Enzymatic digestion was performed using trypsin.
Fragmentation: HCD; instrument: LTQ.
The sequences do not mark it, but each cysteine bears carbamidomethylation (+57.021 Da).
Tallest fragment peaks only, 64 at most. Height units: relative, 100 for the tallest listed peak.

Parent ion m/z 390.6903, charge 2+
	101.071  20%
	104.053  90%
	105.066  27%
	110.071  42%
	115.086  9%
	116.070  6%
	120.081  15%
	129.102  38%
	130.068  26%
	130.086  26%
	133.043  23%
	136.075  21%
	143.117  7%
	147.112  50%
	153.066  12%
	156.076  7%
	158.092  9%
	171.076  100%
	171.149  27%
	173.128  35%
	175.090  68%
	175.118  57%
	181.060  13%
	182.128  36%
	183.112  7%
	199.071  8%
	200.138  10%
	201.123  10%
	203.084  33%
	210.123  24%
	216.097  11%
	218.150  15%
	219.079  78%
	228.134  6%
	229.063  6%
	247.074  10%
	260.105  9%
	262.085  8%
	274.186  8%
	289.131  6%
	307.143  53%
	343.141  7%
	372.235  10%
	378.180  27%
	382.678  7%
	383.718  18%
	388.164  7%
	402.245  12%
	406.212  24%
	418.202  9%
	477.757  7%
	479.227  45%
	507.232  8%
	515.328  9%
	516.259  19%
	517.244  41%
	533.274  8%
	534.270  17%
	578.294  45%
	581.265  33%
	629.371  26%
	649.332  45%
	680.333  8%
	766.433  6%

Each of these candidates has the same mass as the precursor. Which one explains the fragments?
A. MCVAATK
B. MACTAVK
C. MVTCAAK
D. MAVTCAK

The answer is MAVTCAK, option D. Matching the b and y ions to the spectrum gives 2 for A, 4 for B, 3 for C and 7 for D.

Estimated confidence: very strong
Peak assignments: {"y1": 147.112, "y2": 218.150, "y3": 378.180, "y4": 479.227, "y5": 578.294, "y6": 649.332, "b2": 203.084, "y1-H2O": 129.102, "y1-NH3": 130.086, "y2-H2O": 200.138, "y2-NH3": 201.123, "a2": 175.090, "M immonium": 104.053, "C(cam) immonium": 133.043}
Another precursor seems to contribute: SQSTHNIQVR (3+), giving y1 175.118, b2 216.097, y2 274.186, y3 402.245, y4 515.328, y5 629.371, y6 766.433